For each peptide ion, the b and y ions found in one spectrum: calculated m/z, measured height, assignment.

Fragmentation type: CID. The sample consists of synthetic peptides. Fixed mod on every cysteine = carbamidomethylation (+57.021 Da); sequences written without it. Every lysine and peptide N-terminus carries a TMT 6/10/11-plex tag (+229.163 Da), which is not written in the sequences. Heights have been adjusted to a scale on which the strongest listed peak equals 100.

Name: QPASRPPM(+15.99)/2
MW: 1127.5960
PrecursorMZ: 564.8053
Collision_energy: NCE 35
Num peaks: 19
166.053 6 y1
263.106 7 y2
337.668 2 y6++
358.229 93 b1
360.159 28 y3
385.230 11 b5++
386.195 7 y7++
433.756 3 b6++
455.282 3 b2
482.282 27 b7++
516.260 10 y4
526.319 14 b3
603.292 3 y5
613.351 5 b4
674.329 3 y6
769.452 20 b5
771.382 100 y7
866.505 5 b6
963.557 13 b7

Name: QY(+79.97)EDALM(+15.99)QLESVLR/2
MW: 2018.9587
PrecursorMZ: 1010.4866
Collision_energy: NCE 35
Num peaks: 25
288.203 2 y2
358.229 8 b1
387.271 2 y3
474.303 25 y4
601.258 8 b2
603.346 11 y5
710.361 8 y12++
716.430 12 y6
730.301 12 b3
831.876 5 y13++
844.489 26 y7
845.328 100 b4
916.365 36 b5
991.524 11 y8
1029.449 28 b6
1104.608 30 y9
1175.645 51 y10
1176.485 28 b7
1290.672 10 y11
1304.543 7 b8
1417.627 6 b9
1419.715 4 y12
1546.670 18 b10
1662.745 4 y13
1845.854 6 b13

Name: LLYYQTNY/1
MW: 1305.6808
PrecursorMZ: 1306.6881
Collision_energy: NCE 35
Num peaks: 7
456.338 32 b2
619.402 69 b3
782.465 63 b4
910.524 100 b5
964.441 2 y7
1011.571 56 b6
1125.614 72 b7

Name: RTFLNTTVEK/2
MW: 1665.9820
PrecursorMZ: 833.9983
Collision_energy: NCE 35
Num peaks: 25
376.276 100 y1
386.271 20 b1
431.261 3 b5++
487.319 17 b2
505.318 50 y2
517.308 3 y7++
532.309 6 b7++
581.843 9 b8++
590.842 2 y8++
604.387 24 y3
634.387 15 b3
641.366 3 y9++
646.364 27 b9++
705.434 38 y4
747.471 61 b4
806.482 85 y5
861.514 21 b5
920.525 30 y6
962.562 8 b6
1033.609 17 y7
1063.610 18 b7
1162.678 24 b8
1180.677 26 y8
1281.725 38 y9
1291.721 85 b9

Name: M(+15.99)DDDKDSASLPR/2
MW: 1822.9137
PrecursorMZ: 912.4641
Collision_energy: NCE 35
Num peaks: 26
272.172 2 y2
377.206 1 b1
385.256 2 y3
472.288 2 y4
492.233 8 b2
543.325 24 y5
551.825 26 y8++
607.260 16 b3
609.338 23 y9++
630.357 100 y6
666.852 37 y10++
722.286 28 b4
724.365 5 y11++
745.384 5 y7
776.882 4 b10++
825.408 4 b11++
1079.544 2 b5
1102.642 52 y8
1194.571 53 b6
1217.669 41 y9
1332.696 22 y10
1352.640 2 b8
1439.672 1 b9
1447.723 3 y11
1552.756 5 b10
1649.809 2 b11

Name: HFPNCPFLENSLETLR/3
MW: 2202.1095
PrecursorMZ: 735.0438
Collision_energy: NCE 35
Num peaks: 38
288.203 2 y2
316.192 2 y5++
359.708 3 y6++
363.200 8 b4++
367.229 14 b1
389.251 15 y3
443.216 65 b5++
481.251 2 y8++
491.742 10 b6++
514.298 33 b2
518.293 30 y4
537.793 2 y9++
565.276 74 b7++
611.350 3 b3
621.818 100 b8++
631.377 22 y5
659.854 50 y11++
686.339 95 b9++
718.409 31 y6
725.393 37 b4
739.869 1 y12++
743.361 8 b10++
786.877 36 b11++
796.891 1 y13++
832.452 54 y7
843.419 19 b12++
845.417 23 y14++
885.424 54 b5
907.940 31 b13++
918.951 13 y15++
958.464 12 b14++
961.495 87 y8
1015.006 10 b15++
1074.579 35 y9
1129.545 5 b7
1221.647 9 y10
1242.629 2 b8
1318.700 32 y11

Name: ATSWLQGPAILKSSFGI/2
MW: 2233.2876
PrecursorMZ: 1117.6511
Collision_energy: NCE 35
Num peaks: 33
402.255 6 b2
489.287 19 b3
510.256 2 y5
631.390 2 y10++
659.900 4 y11++
675.366 34 b4
780.472 4 y13++
788.450 47 b5
863.027 60 b12++
867.514 28 y6
873.511 15 y14++
906.543 34 b13++
916.509 81 b6
950.059 25 b14++
967.551 4 y16++
973.530 40 b7
980.598 42 y7
1023.593 53 b15++
1052.104 64 b16++
1070.583 26 b8
1093.682 15 y8
1141.620 9 b9
1164.719 4 y9
1254.704 28 b10
1261.772 32 y10
1318.793 100 y11
1367.788 19 b11
1446.852 47 y12
1559.936 34 y13
1725.046 6 b12
1746.015 13 y14
1833.047 13 y15
1934.095 8 y16

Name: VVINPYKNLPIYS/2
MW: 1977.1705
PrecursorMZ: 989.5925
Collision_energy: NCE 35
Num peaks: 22
329.239 7 b1
428.307 12 b2
479.250 4 y4
541.391 12 b3
636.908 7 b7++
655.434 19 b4
693.929 47 b8++
750.471 100 b9++
752.487 3 b5
798.997 11 b10++
855.540 60 b11++
915.550 4 b6
937.071 48 b12++
1063.635 4 y7
1226.698 2 y8
1272.808 3 b7
1323.751 18 y9
1386.851 5 b8
1437.794 10 y10
1499.935 14 b9
1550.878 5 y11
1649.946 5 y12

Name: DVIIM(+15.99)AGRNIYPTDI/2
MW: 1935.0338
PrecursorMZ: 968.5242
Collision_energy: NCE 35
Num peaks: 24
345.197 21 b1
444.266 21 b2
445.229 64 y4
557.350 32 b3
608.293 25 y5
633.811 14 y11++
664.882 46 b10++
670.434 25 b4
721.377 4 y6
746.413 100 b11++
796.429 11 y14++
817.469 11 b5
835.420 4 y7
845.463 21 b13++
888.506 4 b6
945.528 7 b7
1048.542 11 y9
1101.629 7 b8
1119.579 11 y10
1266.615 7 y11
1328.756 14 b10
1379.699 4 y12
1491.819 25 b11
1492.783 96 y13

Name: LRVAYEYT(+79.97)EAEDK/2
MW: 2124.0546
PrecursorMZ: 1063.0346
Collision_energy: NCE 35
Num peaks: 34
343.254 3 b1
376.276 100 y1
491.303 16 y2
499.355 9 b2
582.755 2 y7++
598.424 7 b3
620.345 9 y3
647.276 1 y8++
653.326 2 b8++
669.461 7 b4
691.382 38 y4
717.847 3 b9++
728.808 3 y9++
753.366 2 b10++
764.326 1 y10++
813.861 3 y11++
817.887 7 b11++
820.425 52 y5
832.524 14 b5
875.400 31 b12++
891.911 12 y12++
961.567 44 b6
1001.439 18 y6
1124.630 15 b7
1164.502 15 y7
1293.545 2 y8
1305.644 3 b8
1434.687 10 b9
1456.608 11 y9
1505.724 6 b10
1527.645 7 y10
1626.714 7 y11
1634.766 11 b11
1749.793 53 b12

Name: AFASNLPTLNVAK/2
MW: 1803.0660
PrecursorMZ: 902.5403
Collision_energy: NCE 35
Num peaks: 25
301.207 9 b1
376.276 15 y1
447.313 20 y2
448.276 20 b2
519.313 18 b3
546.381 9 y3
606.345 12 b4
643.388 2 y10++
660.424 20 y4
720.388 61 b5
773.508 8 y5
833.472 80 b6
874.556 5 y6
930.525 2 b7
971.609 100 y7
1031.572 6 b8
1084.693 18 y8
1144.656 7 b9
1198.736 11 y9
1258.699 8 b10
1285.768 18 y10
1356.805 12 y11
1357.768 17 b11
1428.805 9 b12
1503.873 9 y12